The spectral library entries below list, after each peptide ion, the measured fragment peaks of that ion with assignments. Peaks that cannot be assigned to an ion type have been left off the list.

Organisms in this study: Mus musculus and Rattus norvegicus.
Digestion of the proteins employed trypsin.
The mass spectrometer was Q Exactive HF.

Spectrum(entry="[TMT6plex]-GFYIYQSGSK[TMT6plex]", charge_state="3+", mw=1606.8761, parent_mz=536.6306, msms=[
    (120.080,382,"imm(F)"),
    (136.075,10000,"imm(Y)"),
    (145.060,242,"SG internal"),
    (230.169,4065,"cleaved tag"),
    (259.195,725,"a1"),
    (287.190,2922,"b1"),
    (292.127,762,"YQ internal"),
    (295.177,110,"y4-H2O²⁺"),
    (359.206,518,"y5-H2O²⁺"),
    (376.273,3372,"y1"),
    (406.263,3689,"a2"),
    (434.257,4661,"b2"),
    (445.295,130,"y2-H2O"),
    (463.305,1311,"y2"),
    (520.326,2546,"y3"),
    (569.325,2759,"a3"),
    (589.349,482,"y4-H2O"),
    (597.320,7192,"b3"),
    (607.358,4585,"y4"),
    (682.409,1434,"a4"),
    (710.404,6226,"b4"),
    (717.405,276,"y5-H2O"),
    (718.390,1193,"y5-NH3"),
    (735.415,705,"y5"),
    (845.475,313,"a5"),
    (873.467,1384,"b5"),
    (898.479,144,"y6"),
    (1001.527,295,"b6")
])
Confidence: confident

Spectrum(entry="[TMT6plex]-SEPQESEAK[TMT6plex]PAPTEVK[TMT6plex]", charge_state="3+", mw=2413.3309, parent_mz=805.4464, msms=[
    (169.096,574,"PA internal"),
    (226.117,845,"PQ internal"),
    (230.169,10000,"cleaved tag"),
    (317.199,2126,"b1"),
    (376.273,2481,"y1"),
    (418.246,2138,"a2"),
    (446.241,3284,"b2"),
    (475.341,1106,"y2"),
    (722.884,7167,"b9²⁺"),
    (800.393,834,"b5"),
    (802.479,1008,"y5"),
    (970.577,3842,"y7"),
    (985.048,2457,"y14²⁺"),
    (1016.473,738,"b7")
])
Confidence: confident

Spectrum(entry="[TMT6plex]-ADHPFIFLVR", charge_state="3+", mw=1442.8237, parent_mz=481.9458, msms=[
    (110.071,4143,"imm(H)"),
    (120.080,4238,"imm(F)"),
    (158.091,312,"y1-NH3"),
    (175.118,2489,"y1"),
    (217.132,3384,"PF-CO internal"),
    (230.169,4719,"cleaved tag"),
    (233.163,2942,"FI-CO internal"),
    (245.127,1956,"PF internal"),
    (257.159,698,"y2-NH3"),
    (261.158,1772,"FI internal"),
    (273.211,1534,"a1"),
    (274.185,304,"y2"),
    (277.149,580,"b3²⁺"),
    (301.206,2164,"b1"),
    (370.243,327,"y3-NH3"),
    (387.268,287,"y3"),
    (399.208,679,"b5²⁺"),
    (408.226,186,"FIF internal"),
    (416.232,10000,"b2"),
    (525.296,2423,"a3"),
    (529.283,237,"b7²⁺"),
    (534.336,2832,"y4"),
    (535.280,247,"b3-H2O"),
    (553.289,4338,"b3"),
    (647.420,4546,"y5"),
    (794.487,2844,"y6"),
    (891.537,1052,"y7")
])
Confidence: confident

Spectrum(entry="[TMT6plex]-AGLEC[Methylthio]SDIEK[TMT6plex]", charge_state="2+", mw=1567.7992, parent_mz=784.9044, msms=[
    (230.169,10000,"cleaved tag"),
    (273.210,1769,"a1"),
    (301.205,1332,"b1"),
    (330.232,368,"a2"),
    (358.226,1128,"b2"),
    (376.273,2740,"y1"),
    (443.314,1150,"a3"),
    (471.309,1534,"b3"),
    (505.319,414,"y2"),
    (572.355,524,"a4"),
    (600.353,752,"b4"),
    (618.398,1798,"y3"),
    (951.407,2583,"b7"),
    (1098.509,684,"y7"),
    (1193.524,481,"b9"),
    (1268.600,527,"y9")
])
Confidence: confident

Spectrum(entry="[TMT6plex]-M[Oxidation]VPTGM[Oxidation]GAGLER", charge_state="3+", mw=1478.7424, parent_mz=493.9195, msms=[
    (112.086,591,"imm(R-NH3)"),
    (143.117,1451,"GL-CO internal"),
    (158.091,938,"y1-NH3"),
    (171.112,1816,"GL internal"),
    (175.118,4207,"y1"),
    (186.086,662,"GAG internal"),
    (205.063,732,"GM[Oxidation] internal"),
    (230.169,6504,"cleaved tag"),
    (287.134,988,"y2-NH3"),
    (304.159,851,"y2"),
    (377.203,7900,"b1"),
    (412.273,5181,"b2-CH4SO"),
    (417.243,773,"y3"),
    (448.277,2354,"a2"),
    (457.238,789,"y4-NH3"),
    (474.265,6768,"y4"),
    (476.272,10000,"b2"),
    (545.301,2678,"y5"),
    (602.322,8408,"y6"),
    (610.373,1171,"b4-CH4SO"),
    (667.395,950,"b5-CH4SO"),
    (674.369,867,"b4"),
    (685.358,1398,"y7-CH4SO"),
    (731.392,3337,"b5"),
    (742.381,3262,"y8-CH4SO"),
    (749.357,649,"y7"),
    (806.382,969,"y8"),
    (843.431,994,"y9-CH4SO")
])
Confidence: confident

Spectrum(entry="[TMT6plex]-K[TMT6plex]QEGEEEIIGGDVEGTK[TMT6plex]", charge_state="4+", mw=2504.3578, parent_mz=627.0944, msms=[
    (230.075,949,"GGD internal"),
    (230.169,10000,"cleaved tag"),
    (272.121,341,"GDV internal"),
    (343.157,511,"IGGD internal"),
    (376.273,6145,"y1"),
    (422.764,376,"b3²⁺"),
    (451.274,839,"b4²⁺"),
    (477.321,1515,"y2"),
    (515.795,1775,"b5²⁺"),
    (534.342,4617,"y3"),
    (580.319,2096,"b6²⁺"),
    (587.421,344,"b1"),
    (644.839,5863,"b7²⁺"),
    (663.384,2443,"y4"),
    (692.871,384,"b8-NH3²⁺"),
    (701.380,6398,"b8²⁺"),
    (757.922,2000,"b9²⁺"),
    (786.432,412,"b10²⁺"),
    (786.929,486,"b10²⁺+i"),
    (872.457,5195,"b12²⁺")
])
Confidence: confident